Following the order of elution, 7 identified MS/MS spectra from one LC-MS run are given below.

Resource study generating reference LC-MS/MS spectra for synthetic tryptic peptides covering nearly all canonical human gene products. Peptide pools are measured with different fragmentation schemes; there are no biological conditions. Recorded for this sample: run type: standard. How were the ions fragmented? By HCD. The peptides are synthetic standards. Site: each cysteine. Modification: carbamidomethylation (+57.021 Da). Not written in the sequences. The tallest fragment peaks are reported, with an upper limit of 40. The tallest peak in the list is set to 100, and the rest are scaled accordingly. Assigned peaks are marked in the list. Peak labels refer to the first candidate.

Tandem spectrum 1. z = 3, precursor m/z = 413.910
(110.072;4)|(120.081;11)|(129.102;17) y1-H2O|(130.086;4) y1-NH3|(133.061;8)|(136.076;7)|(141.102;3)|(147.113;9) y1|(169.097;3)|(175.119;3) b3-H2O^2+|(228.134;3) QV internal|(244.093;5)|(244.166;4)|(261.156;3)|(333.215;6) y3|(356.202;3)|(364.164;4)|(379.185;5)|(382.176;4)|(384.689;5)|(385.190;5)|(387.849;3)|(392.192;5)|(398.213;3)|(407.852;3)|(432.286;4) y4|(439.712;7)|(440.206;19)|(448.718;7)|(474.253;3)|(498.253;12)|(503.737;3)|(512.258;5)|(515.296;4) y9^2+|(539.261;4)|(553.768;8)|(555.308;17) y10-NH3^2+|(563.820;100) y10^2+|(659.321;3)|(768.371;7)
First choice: IPRAQNQVSVK
Estimated probability: 99%
Formula: C53H94N18O16
Matched intensity: 50%

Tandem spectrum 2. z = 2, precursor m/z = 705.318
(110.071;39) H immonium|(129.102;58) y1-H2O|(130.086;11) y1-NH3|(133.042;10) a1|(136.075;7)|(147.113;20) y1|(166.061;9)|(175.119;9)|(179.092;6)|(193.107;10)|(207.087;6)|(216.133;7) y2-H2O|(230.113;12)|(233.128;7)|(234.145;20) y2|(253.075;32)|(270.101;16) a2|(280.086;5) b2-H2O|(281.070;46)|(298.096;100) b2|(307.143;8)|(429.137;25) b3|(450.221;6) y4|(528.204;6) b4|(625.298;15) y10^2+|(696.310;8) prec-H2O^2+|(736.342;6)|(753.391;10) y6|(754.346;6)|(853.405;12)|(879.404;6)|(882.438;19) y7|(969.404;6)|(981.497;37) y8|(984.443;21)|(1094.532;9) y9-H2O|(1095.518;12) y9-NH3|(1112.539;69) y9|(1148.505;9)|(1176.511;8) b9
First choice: CHMVERFSESK
Estimated probability: 99%
Formula: C58H92N18O19S2
Matched intensity: 70%

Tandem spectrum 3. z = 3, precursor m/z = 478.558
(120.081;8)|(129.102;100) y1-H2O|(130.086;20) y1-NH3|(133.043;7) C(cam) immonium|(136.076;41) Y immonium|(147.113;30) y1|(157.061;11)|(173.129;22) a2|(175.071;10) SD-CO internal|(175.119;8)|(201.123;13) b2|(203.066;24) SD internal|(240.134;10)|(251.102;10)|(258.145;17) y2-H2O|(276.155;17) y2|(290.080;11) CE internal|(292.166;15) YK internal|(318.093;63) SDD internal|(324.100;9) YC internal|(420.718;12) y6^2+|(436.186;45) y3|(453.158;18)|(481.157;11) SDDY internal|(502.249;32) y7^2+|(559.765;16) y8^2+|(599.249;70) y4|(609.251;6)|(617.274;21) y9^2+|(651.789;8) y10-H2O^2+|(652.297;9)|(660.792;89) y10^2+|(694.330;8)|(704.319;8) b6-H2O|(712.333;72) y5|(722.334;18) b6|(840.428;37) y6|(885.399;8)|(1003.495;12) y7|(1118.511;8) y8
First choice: ISDDYKIYCEK
Estimated probability: 99%
Formula: C63H96N14O22S
Matched intensity: 90%

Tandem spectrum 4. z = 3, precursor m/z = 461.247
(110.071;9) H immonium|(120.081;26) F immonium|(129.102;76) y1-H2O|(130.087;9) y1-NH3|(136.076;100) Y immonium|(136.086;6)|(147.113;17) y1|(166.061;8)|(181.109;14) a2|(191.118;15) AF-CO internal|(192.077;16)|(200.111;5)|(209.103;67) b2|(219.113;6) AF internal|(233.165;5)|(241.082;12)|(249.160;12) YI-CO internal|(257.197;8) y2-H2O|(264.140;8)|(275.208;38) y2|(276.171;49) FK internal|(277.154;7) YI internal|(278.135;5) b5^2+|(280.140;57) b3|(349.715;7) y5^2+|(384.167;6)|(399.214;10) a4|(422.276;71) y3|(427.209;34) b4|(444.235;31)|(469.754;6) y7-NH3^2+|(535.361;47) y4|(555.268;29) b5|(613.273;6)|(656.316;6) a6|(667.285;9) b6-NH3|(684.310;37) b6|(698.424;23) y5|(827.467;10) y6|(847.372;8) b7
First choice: AHAFQEYIFKK
Estimated probability: 99%
Formula: C67H96N16O16
Matched intensity: 89%

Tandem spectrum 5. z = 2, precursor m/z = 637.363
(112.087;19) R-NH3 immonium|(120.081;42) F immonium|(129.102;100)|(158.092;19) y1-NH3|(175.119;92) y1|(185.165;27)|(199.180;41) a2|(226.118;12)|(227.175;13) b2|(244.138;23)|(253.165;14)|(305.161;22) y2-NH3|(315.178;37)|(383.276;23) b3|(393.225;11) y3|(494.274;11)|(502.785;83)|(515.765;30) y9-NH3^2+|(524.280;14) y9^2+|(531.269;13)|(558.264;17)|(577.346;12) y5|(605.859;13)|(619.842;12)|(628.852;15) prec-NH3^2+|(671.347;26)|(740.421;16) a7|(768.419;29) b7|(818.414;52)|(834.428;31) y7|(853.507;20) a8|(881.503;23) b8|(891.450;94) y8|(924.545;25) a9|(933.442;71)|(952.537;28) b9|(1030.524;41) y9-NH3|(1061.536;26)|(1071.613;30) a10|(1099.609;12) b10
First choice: LLRGPCALAFR
Estimated probability: 99%
Formula: C57H96N18O13S
Matched intensity: 57%

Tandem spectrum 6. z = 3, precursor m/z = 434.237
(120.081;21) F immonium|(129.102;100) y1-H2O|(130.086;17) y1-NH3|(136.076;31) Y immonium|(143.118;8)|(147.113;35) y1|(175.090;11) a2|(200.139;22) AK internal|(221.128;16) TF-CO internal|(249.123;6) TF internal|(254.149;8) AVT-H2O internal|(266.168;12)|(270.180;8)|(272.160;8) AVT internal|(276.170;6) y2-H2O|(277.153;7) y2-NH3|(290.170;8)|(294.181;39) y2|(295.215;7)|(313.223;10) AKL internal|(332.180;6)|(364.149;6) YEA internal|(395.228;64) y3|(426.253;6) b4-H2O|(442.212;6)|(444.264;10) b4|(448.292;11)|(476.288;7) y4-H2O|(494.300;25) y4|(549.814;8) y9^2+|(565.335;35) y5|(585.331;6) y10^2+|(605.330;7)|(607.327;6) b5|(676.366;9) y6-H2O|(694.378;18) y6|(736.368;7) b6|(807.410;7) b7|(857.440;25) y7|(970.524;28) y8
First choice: MAKLYEAVTFK
Estimated probability: 99%
Formula: C61H97N13O16S
Matched intensity: 89%

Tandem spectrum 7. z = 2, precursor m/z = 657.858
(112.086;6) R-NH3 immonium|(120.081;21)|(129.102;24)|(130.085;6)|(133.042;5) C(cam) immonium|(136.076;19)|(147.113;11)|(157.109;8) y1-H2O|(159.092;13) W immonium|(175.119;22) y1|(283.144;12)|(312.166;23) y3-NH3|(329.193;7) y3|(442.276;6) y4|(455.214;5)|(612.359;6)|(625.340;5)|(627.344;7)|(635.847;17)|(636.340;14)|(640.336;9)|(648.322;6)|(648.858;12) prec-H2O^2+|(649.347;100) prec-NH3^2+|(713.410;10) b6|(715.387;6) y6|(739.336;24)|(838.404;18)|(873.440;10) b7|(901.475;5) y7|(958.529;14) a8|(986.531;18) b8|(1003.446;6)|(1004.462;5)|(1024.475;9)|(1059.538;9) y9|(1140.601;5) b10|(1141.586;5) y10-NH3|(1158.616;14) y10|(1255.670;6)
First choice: RVGTWICLPGR
Estimated probability: 99%
Formula: C58H95N19O14S
Matched intensity: 56%